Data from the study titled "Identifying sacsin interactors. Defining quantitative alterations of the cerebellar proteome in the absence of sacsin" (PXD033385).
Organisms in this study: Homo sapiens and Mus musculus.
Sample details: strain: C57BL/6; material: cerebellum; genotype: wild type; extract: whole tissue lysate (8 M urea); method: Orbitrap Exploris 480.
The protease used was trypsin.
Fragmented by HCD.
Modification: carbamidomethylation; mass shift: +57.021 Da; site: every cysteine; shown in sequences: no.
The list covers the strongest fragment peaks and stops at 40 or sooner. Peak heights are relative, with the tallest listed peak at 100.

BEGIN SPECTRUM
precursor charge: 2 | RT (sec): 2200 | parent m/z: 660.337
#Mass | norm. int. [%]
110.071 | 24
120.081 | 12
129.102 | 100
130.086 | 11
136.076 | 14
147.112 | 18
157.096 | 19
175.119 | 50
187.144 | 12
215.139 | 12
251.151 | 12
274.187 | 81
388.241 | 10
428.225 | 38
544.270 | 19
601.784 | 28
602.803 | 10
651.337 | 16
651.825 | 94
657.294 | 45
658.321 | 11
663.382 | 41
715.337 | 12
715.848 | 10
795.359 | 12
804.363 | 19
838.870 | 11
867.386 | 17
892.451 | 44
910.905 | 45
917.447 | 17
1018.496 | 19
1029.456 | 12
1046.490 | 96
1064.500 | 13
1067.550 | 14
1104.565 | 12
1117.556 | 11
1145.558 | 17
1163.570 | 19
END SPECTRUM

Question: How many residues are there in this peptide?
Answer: Peptide length = 11 residues.

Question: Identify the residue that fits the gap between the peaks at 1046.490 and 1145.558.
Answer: The gap comes to 99.068. The residue that fits is valine (V), residue mass 99.068.

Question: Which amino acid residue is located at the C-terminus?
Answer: Arginine, i.e. R.

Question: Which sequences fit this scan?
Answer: {"RVGDNDFLEVR": "very high, 99%"}

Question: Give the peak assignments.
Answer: {"imm(F)": 120.081, "int VG-CO": 129.102, "int VG": 157.096, "y1": 175.119, "y2": 274.187, "b4": 428.225, "prec-H2O++": 651.337, "prec-NH3++": 651.825, "b6": 657.294, "y5": 663.382, "b7": 804.363, "y7": 892.451, "b8": 917.447, "a9": 1018.496, "b9-NH3": 1029.456, "b9": 1046.490, "y9": 1064.500, "a10": 1117.556, "b10": 1145.558, "y10": 1163.570}

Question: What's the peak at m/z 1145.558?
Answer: That's b10 at m/z 1145.558, in other words the first 10 residues (RVGDNDFLEV), charge 1+.

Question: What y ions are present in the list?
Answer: y1, y2, y5, y7, y9 and y10.